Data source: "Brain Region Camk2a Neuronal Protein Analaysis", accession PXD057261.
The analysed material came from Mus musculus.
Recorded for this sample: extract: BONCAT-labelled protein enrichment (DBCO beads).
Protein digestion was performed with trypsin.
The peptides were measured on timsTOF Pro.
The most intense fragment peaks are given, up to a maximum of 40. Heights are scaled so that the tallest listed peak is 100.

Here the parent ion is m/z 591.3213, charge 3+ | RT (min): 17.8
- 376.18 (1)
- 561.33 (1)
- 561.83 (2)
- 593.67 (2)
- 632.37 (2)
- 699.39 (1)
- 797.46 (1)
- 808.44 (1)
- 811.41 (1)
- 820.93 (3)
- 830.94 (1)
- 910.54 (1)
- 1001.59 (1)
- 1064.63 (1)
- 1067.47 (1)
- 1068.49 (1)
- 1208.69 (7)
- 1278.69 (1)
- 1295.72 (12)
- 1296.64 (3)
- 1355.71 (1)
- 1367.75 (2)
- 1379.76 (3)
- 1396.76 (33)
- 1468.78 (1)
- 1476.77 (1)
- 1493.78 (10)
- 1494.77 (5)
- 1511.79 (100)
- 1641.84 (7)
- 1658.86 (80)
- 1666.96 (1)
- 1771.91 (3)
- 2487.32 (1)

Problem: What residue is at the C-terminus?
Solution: Arginine, written R.

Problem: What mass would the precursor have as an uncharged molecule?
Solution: It is 1770.942 Da, since (m/z − 1.00728) × 3 gives that value.

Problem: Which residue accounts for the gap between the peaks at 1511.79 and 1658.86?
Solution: That is a gap of 147.07, so it matches phenylalanine (F) (residue mass 147.07).

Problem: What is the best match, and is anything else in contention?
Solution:
  IFDTSSGHLIQELRR [99%]

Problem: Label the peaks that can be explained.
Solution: y8 (1064.63), y9 2+ (561.33), y10 (1208.69), y11 (1295.72), y12 (1396.76), y13 (1511.79), y14 (1658.86), b3 (376.18), y6-NH3 (797.46), y7-NH3 (910.54), y11-NH3 (1278.69), y13-H2O (1493.78), y13-NH3 (1494.77), y14-NH3 (1641.84), y14-H2O 2+ (820.93)